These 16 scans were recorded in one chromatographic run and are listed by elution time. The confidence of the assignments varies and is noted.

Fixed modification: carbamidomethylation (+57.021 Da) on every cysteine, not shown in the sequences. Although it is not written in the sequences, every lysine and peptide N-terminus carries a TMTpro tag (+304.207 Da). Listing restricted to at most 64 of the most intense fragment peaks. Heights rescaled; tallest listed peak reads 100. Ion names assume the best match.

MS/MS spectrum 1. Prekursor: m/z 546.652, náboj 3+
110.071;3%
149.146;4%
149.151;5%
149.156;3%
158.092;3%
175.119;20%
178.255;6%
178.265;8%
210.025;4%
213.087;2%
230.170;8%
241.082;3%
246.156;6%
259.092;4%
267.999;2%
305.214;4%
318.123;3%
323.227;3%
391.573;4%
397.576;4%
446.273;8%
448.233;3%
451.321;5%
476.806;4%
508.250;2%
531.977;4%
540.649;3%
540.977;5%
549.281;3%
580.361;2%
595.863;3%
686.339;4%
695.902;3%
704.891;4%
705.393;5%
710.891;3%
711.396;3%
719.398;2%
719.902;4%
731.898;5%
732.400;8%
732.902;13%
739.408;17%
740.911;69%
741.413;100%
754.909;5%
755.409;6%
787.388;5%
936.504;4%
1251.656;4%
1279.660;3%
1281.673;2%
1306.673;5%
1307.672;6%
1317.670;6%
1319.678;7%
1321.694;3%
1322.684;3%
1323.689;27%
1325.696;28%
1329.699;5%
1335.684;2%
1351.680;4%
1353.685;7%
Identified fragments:
mz,ion
110.071,Imm-H
158.092,y1-NH3
175.119,y1
305.214,cleaved tag
318.123,y2-NH3
448.233,y3
476.806,b3^2
540.649,prec-H2O^3
540.977,prec-NH3^3
549.281,y4
595.863,b5^2
686.339,y5
787.388,y6
Interpretation: NKTHTLCR [90%]
Modifications: only the fixed ones; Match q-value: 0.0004; Protein match: Large ribosomal subunit protein eL37 (Rpl37, Q9D823); Residues: 13-20; Taxon: Mus musculus; Precursor neutral mass: 1636.934 Da; Order not fixed by the main ion series: N1-K2, L6-C7

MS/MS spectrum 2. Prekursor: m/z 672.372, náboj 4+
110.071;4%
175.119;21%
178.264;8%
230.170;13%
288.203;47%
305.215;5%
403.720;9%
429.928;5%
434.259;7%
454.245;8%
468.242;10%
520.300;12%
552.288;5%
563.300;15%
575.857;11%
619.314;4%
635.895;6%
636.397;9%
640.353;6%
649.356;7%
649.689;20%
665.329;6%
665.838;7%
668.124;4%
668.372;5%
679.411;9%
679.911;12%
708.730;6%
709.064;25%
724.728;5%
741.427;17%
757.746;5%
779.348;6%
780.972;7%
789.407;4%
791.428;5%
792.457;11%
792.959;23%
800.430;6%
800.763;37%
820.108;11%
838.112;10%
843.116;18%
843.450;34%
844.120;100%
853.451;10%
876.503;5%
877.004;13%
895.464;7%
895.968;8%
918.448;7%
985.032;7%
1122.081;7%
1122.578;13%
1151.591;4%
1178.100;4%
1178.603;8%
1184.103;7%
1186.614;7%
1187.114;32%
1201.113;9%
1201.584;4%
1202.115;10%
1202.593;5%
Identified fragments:
mz,ion
175.119,y1
288.203,y2
305.215,cleaved tag
403.720,b4^2
434.259,b1
468.242,b5^2
552.288,b7^2
563.300,b2
635.895,y9^2
636.397,y9^2 M+1
649.356,b12^3
665.329,b9^2
679.411,y10^2
679.911,y10^2 M+1
708.730,y17^3
741.427,y7
789.407,b4-NH3
792.457,y12^2
800.430,b17^3
876.503,y14^2
918.448,b5-NH3
Interpretation: EESREPAPESPKPAGVEIR [99%]
Modifications: only the fixed ones; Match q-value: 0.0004; Protein match: Dihydropyrimidinase-like 3 (Dpysl3, E9PWE8); Residues: 92-110; Taxon: Mus musculus; Precursor neutral mass: 2685.459 Da; Order not fixed by the main ion series: S3-R4, P6-A7, P8-E9, P11-K12, P13-E17

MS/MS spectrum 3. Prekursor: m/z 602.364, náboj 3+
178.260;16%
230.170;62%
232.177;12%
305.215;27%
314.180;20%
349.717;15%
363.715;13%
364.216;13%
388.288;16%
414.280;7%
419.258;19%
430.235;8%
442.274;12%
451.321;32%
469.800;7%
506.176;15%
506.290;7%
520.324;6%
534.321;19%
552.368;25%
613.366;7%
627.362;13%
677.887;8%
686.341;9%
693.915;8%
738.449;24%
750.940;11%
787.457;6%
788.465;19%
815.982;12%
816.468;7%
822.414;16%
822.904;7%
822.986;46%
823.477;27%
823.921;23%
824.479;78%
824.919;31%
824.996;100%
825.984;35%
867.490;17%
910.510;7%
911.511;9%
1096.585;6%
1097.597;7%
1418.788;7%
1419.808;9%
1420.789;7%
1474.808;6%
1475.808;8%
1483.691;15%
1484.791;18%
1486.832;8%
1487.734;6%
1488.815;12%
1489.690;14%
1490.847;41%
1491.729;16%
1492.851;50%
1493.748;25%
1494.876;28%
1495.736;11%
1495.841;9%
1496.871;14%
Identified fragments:
mz,ion
305.215,cleaved tag
419.258,b1
451.321,y1
469.800,b3^2
506.290,b2
534.321,b4^2
552.368,y2
627.362,b5^2
677.887,b6^2
693.915,y6^2
738.449,y3
867.490,y4
Interpretation: NSKEWTK [90%]
Modifications: only the fixed ones; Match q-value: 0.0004; Protein match: Glycogen phosphorylase, brain form (Pygb, Q8CI94); Residues: 794-800; Taxon: Mus musculus; Precursor neutral mass: 1804.070 Da; Order not fixed by the main ion series: none

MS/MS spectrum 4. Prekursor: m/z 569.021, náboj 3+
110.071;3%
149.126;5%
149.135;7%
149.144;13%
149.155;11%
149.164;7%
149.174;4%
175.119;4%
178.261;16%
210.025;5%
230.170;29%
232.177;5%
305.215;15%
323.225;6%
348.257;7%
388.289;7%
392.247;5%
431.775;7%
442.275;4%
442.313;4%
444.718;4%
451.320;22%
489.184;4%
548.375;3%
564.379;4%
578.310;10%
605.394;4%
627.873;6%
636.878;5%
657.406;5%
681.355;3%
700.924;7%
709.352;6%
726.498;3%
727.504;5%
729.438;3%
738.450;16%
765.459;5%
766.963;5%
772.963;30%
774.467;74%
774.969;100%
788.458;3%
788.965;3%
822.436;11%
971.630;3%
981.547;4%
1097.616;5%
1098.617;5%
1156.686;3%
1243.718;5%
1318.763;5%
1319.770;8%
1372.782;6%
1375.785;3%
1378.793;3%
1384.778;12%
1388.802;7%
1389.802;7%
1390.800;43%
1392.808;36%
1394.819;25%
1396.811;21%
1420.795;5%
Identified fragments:
mz,ion
305.215,cleaved tag
392.247,b1
442.313,y2^2
451.320,y1
564.379,y4^2
578.310,b3
627.873,b6^2
657.406,y6^2
681.355,a4
709.352,b4
822.436,b5
Interpretation: SGEMIKK [90%]
Modifications: only the fixed ones; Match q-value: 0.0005; Protein match: Far upstream element-binding protein 2 (Khsrp, Q3U0V1); Residues: 342-348; Taxon: Mus musculus; Precursor neutral mass: 1704.041 Da; Order not fixed by the main ion series: G2-E3

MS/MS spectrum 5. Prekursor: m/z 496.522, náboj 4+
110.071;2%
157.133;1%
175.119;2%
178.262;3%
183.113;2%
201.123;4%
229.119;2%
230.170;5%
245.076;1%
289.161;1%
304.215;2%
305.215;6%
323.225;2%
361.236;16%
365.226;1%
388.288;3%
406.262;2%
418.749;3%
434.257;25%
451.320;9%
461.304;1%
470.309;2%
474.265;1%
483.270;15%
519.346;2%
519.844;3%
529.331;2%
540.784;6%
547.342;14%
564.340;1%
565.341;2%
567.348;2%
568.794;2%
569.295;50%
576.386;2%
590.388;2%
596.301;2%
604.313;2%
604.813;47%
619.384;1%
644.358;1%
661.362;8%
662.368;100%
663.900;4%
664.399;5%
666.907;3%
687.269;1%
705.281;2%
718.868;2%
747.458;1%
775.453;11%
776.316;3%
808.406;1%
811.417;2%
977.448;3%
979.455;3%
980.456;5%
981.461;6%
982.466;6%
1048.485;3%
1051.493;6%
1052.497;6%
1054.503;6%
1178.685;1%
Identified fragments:
mz,ion
201.123,internal LD-CO
229.119,internal LD
245.076,internal DE
304.215,y2^2
305.215,cleaved tag
361.236,y3^2
406.262,a1
418.749,y4^2
434.257,b1
451.320,y1
474.265,y5-H2O^2
483.270,y5^2
519.346,a2
529.331,b2-H2O
540.784,y6^2
547.342,b2
569.295,y7^2
596.301,y8-NH3^2
604.813,y8^2
644.358,b3-H2O
661.362,y9^2
662.368,b3
718.868,y10^2
747.458,a4
775.453,b4
Interpretation: ELDIAGDEDNRK [99%]
Modifications: only the fixed ones; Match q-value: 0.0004; Protein match: SH3 domain-binding glutamic acid-rich protein (Sh3bgr, Q9WUZ7); Residues: 36-47; Taxon: Mus musculus; Precursor neutral mass: 1982.059 Da; Order not fixed by the main ion series: none

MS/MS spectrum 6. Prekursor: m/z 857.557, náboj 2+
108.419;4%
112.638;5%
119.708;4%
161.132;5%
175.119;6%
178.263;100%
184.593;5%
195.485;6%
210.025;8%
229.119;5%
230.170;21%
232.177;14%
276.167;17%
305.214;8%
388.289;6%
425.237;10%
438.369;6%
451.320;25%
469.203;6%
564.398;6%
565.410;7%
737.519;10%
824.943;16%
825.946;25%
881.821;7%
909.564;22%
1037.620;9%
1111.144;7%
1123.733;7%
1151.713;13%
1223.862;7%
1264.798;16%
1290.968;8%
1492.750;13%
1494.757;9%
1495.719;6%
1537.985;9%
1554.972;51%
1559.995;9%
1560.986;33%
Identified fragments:
mz,ion
305.214,cleaved tag
451.320,y1
564.398,y2
737.519,b1
909.564,b3
1037.620,b4
Interpretation: KGDQILK [90%]
Modifications: only the fixed ones; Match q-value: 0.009; Protein match: Titin (Ttn, A2ASS6); Residues: 22890-22896; Taxon: Mus musculus; Precursor neutral mass: 1713.099 Da; Order not fixed by the main ion series: G2-D3

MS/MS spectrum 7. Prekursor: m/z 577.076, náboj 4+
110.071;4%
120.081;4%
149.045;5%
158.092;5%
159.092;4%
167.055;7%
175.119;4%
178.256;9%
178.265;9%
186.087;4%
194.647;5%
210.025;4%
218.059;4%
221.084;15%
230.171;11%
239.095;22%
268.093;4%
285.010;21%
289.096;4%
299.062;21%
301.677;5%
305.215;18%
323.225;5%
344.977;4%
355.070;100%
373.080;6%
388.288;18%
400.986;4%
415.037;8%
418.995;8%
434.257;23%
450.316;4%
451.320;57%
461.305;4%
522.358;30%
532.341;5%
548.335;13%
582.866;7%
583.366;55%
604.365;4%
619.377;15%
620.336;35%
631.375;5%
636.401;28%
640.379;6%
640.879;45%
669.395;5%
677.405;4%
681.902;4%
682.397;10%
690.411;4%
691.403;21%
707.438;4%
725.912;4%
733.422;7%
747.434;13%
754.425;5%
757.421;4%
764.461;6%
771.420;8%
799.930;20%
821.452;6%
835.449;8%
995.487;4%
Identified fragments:
mz,ion
158.092,internal AN-CO
159.092,Imm-W
186.087,internal AN
218.059,internal CG
289.096,internal CGA
305.215,cleaved tag
434.257,b1
451.320,y1
522.358,y2
548.335,internal KD
583.366,b4^2
619.377,y3-NH3
620.336,b2
636.401,y3
640.879,b5^2
682.397,b6-H2O^2
690.411,y4-NH3
691.403,b6^2
707.438,y4
733.422,b3
747.434,y5-NH3
764.461,y5
771.420,b7^2
799.930,b8^2
835.449,b9^2
Interpretation: EWLKDTCGANAK [99%]
Modifications: only the fixed ones; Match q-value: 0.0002; Protein match: Barrier-to-autointegration factor (Banf1, O54962); Residues: 61-72; Taxon: Mus musculus; Precursor neutral mass: 2304.275 Da; Order not fixed by the main ion series: none

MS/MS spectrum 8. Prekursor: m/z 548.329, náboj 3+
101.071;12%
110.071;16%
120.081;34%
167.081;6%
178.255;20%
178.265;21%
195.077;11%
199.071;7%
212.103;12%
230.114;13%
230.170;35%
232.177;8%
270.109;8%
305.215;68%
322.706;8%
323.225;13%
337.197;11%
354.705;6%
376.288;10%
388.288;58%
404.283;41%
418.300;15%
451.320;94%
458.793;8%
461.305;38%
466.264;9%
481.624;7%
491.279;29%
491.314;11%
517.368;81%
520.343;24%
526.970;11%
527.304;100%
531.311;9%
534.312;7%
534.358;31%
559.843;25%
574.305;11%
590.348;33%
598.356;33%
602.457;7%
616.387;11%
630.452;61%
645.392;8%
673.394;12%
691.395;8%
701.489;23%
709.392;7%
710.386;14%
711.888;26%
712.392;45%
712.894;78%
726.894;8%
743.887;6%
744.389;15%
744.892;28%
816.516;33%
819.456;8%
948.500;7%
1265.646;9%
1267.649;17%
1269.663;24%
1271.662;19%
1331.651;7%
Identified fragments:
mz,ion
101.071,Imm-Q
305.215,cleaved tag
376.288,a1
404.283,b1
451.320,y1
517.368,b2
534.358,y2-CH4SO
598.356,y2
602.457,a3
630.452,b3
701.489,b4
709.392,y3-NH3
816.516,b5
Interpretation: VLIADTQM[Oxidation]K [99%]
Modifications: oxidation on M8; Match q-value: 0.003; Protein match: Titin (Ttn, A2ASS6); Residues: 27428-27436; Taxon: Mus musculus; Precursor neutral mass: 1641.965 Da; Order not fixed by the main ion series: T6-Q7

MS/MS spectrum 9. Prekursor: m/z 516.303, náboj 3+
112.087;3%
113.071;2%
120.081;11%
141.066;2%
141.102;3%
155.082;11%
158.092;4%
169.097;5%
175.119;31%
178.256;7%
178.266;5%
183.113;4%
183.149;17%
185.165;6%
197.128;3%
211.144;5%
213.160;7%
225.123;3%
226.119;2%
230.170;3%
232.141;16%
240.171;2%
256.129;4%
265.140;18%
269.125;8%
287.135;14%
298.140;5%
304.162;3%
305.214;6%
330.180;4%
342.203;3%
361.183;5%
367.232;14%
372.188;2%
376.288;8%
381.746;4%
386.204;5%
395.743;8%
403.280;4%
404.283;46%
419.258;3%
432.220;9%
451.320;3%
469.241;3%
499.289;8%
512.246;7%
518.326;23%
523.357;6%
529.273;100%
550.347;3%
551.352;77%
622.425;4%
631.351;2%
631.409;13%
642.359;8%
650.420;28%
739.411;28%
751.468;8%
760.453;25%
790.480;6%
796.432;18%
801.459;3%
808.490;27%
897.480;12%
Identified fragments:
mz,ion
112.087,Imm-R-NH3
120.081,Imm-F
141.102,internal PA-CO
155.082,internal GP
158.092,y1-NH3
169.097,internal PA
175.119,y1
183.149,internal PL-CO
211.144,internal PL
232.141,y2
256.129,internal TGP
265.140,y5^2
298.140,internal PAE
305.214,cleaved tag
361.183,y3
376.288,a1
404.283,b1
432.220,y4
512.246,y5-NH3
523.357,a2
529.273,y5
551.352,b2
622.425,a3
642.359,y6
650.420,b3
739.411,y7
751.468,b4
790.480,b5-H2O
796.432,y8
808.490,b5
897.480,y9
Interpretation: VFVTGPLPAEGR [99%]
Modifications: only the fixed ones; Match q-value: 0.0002; Protein match: Glyoxylate reductase/hydroxypyruvate reductase (Grhpr, Q91Z53); Residues: 9-20; Taxon: Mus musculus; Precursor neutral mass: 1545.887 Da; Order not fixed by the main ion series: none

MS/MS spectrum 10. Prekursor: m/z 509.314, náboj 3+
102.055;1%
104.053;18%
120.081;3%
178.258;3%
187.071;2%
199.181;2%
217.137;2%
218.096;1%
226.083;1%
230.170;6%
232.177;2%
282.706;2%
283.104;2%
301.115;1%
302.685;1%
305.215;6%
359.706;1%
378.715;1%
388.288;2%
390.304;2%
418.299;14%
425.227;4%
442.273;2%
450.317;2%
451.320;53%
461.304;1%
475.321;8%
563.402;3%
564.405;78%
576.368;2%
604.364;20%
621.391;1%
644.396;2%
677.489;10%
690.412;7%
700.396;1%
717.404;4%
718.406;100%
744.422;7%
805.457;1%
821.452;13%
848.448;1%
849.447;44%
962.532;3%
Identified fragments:
mz,ion
102.055,Imm-E
104.053,Imm-M
187.071,internal GE
282.706,y2^2
283.104,internal GEN-H2O
301.115,internal GEN
305.215,cleaved tag
390.304,a1
418.299,b1
451.320,y1
475.321,b2
564.405,y2
576.368,a3
604.364,b3
677.489,y3
690.412,a4
700.396,b4-H2O
718.406,b4
821.452,a5
849.447,b5
962.532,b6
Interpretation: LGENMILK [99%]
Modifications: only the fixed ones; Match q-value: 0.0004; Protein match: Elongation factor Ts, mitochondrial (Tsfm, Q9CZR8); Residues: 192-199; Taxon: Mus musculus; Precursor neutral mass: 1524.920 Da; Order not fixed by the main ion series: none

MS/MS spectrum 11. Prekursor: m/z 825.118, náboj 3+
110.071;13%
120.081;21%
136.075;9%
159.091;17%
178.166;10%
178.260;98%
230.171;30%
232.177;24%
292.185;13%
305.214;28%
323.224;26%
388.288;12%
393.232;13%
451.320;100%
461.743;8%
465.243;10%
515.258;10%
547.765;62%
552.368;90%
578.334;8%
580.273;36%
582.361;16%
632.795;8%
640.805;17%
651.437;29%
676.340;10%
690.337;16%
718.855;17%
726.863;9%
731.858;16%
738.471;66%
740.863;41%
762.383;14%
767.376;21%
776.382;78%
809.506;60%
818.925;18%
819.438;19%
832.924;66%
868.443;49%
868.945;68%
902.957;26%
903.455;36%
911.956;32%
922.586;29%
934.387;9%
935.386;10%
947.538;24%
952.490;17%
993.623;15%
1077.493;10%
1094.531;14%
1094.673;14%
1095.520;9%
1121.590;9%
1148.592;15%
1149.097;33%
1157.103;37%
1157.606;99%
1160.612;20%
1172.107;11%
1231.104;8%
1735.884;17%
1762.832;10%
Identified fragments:
mz,ion
159.091,Imm-W
305.214,cleaved tag
451.320,y1
461.743,b5^2
465.243,b1
547.765,b7^2
552.368,y2
580.273,b2
640.805,b8^2
651.437,y3
690.337,b9^2
731.858,b10-H2O^2
738.471,y4
740.863,b10^2
767.376,b11-H2O^2
776.382,b11^2
809.506,y5
819.438,prec-NH3^3
832.924,b12^2
868.443,b13^2
868.945,b13^2 M+1
902.957,b14-H2O^2
903.455,b14-H2O^2 M+1
911.956,b14^2
922.586,y6
947.538,y15^2
952.490,b15-H2O^2
993.623,y7
1077.493,b7-NH3
1094.531,b7
1094.673,y8
1735.884,b13
Interpretation: CDVSRGDWVTALASVTK [99%]
Modifications: only the fixed ones; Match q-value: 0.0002; Protein match: Titin (Ttn, A2ASS6); Residues: 20821-20837; Taxon: Mus musculus; Precursor neutral mass: 2472.332 Da; Order not fixed by the main ion series: V3-R5, G6-D7

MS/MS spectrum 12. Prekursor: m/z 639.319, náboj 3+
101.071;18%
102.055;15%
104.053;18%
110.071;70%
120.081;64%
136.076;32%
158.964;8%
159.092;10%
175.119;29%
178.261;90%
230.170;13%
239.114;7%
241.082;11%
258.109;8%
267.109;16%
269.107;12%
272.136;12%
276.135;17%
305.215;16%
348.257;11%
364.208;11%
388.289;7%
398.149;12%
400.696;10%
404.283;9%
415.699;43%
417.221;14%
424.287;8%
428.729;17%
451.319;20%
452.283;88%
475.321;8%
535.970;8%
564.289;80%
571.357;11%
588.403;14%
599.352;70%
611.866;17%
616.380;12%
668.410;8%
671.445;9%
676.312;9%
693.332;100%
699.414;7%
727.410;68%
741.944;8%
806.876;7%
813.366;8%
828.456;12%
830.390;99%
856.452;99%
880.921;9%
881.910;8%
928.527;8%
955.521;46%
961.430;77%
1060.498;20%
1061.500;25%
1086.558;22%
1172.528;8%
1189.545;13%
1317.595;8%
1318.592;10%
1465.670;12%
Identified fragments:
mz,ion
101.071,Imm-Q
102.055,Imm-E
104.053,Imm-M
110.071,Imm-H
120.081,Imm-F
175.119,y1
239.114,internal HE-CO
258.109,internal QE
267.109,internal HE
269.107,internal MH
272.136,y2-NH3
276.135,internal FQ
305.215,cleaved tag
398.149,internal MHE
415.699,y6^2
417.221,y3
424.287,a1
452.283,b1
564.289,y4
571.357,a2
599.352,b2
693.332,y5
699.414,a3
727.410,b3
813.366,y6-NH3
828.456,a4
830.390,y6
856.452,b4
955.521,b5
961.430,y7
1060.498,y8
1061.500,y8 M+1
1086.558,b6
1189.545,y9
1317.595,y10
1318.592,y10 M+1
Interpretation: FFQEVMHEFQNR [99%]
Modifications: only the fixed ones; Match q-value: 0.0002; Protein match: GTPase IMAP family member 4 (Gimap4, Q99JY3); Residues: 174-185; Taxon: Mus musculus; Precursor neutral mass: 1914.935 Da; Order not fixed by the main ion series: Q10-N11

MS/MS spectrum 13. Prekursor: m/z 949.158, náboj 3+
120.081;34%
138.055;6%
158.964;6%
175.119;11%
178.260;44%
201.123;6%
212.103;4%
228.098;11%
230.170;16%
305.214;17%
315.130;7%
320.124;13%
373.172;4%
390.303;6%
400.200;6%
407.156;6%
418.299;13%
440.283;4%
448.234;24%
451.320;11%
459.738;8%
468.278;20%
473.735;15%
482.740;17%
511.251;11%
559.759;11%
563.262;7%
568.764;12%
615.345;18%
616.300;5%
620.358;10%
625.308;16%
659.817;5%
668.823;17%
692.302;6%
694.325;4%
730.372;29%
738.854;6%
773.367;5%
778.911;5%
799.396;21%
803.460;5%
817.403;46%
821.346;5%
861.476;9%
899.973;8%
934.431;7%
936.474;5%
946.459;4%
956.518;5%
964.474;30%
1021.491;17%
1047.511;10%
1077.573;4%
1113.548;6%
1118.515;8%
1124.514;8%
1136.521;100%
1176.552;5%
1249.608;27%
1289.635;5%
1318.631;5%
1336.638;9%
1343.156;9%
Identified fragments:
mz,ion
175.119,y1
305.214,cleaved tag
390.303,a1
418.299,b1
448.234,y4
563.262,y5
620.358,b3
692.302,y6
778.911,b8^2
821.346,y7
861.476,y12^2
899.973,b10^2
934.431,y8
956.518,b11^2
1047.511,y9
1077.573,b13^2
1113.548,y16^2
1124.514,b7
1176.552,y10
1289.635,y11
Interpretation: LSDMEEDKLELLEEDMAAR [99%]
Modifications: only the fixed ones; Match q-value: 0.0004; Protein match: Neurobeachin like 1 (Nbeal1, E9PYP2); Residues: 1850-1868; Taxon: Mus musculus; Precursor neutral mass: 2844.452 Da; Order not fixed by the main ion series: S2-D3, M4-D7, M16-A18

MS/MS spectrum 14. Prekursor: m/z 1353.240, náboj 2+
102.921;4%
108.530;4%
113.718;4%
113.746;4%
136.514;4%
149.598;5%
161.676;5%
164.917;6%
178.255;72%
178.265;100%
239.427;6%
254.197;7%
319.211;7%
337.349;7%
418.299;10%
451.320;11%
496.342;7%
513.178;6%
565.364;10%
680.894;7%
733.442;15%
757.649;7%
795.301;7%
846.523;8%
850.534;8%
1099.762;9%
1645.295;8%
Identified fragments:
mz,ion
418.299,b1
451.320,y1
565.364,y2
733.442,b4
846.523,b5
850.534,y5
Interpretation: IDSIISQDSAWYTATAINK [90%]
Modifications: only the fixed ones; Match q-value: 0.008; Protein match: Titin (Ttn, A2ASS6); Residues: 1623-1641; Taxon: Mus musculus; Precursor neutral mass: 2704.465 Da; Order not fixed by the main ion series: D2-I4, S6-A14, T15-I17

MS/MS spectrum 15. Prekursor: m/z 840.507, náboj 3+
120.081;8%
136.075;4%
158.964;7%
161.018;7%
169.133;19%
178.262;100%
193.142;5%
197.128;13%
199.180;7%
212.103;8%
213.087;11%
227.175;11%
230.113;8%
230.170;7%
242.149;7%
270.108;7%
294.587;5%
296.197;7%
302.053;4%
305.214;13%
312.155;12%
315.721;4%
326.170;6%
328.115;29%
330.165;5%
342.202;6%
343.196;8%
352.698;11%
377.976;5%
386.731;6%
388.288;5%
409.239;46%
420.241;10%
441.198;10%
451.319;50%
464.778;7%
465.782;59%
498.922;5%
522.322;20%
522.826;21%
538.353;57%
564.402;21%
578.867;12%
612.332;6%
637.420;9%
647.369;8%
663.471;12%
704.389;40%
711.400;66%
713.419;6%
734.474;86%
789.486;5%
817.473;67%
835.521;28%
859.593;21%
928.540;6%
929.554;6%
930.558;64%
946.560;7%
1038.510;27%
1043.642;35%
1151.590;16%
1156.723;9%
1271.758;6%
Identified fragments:
mz,ion
305.214,cleaved tag
312.155,internal LDT-H2O
330.165,internal LDT
342.202,internal LLD
343.196,internal LQT
420.241,b1
451.319,y1
538.353,y2
637.420,y3
647.369,b3
704.389,b4
734.474,y4
817.473,b5
835.521,y5
930.558,b6
946.560,y6-NH3
1043.642,b7
1156.723,b8
1271.758,b9
Interpretation: DLNGILLLDTALQTPVSK [99%]
Modifications: only the fixed ones; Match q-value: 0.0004; Protein match: Dual E2 ubiquitin-conjugating enzyme/E3 ubiquitin-protein ligase BIRC6 (Birc6, O88738); Residues: 142-159; Taxon: Mus musculus; Precursor neutral mass: 2518.499 Da; Order not fixed by the main ion series: L2-N3, T10-Q13

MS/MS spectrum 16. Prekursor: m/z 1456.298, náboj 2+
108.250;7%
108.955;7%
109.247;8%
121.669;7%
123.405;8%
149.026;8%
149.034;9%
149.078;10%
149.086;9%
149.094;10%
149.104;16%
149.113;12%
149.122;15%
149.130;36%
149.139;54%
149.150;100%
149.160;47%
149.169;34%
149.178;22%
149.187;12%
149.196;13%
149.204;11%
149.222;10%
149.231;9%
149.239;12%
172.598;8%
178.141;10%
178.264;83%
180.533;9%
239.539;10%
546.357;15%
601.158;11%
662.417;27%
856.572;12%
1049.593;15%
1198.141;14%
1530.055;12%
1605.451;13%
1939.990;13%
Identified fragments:
mz,ion
546.357,b3
662.417,y3
1049.593,b7
Interpretation: GLAFIQDPDGYWIEILNPNK [60%]; else another sequence or form [40%]
Precursor neutral mass: 2910.581 Da

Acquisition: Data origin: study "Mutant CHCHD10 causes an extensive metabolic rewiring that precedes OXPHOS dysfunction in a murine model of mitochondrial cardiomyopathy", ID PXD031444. Source species: Mus musculus. Experimental condition: material: heart. Proteins were cut into peptides with trypsin. Instrument and fragmentation method: Orbitrap Fusion Lumos, HCD.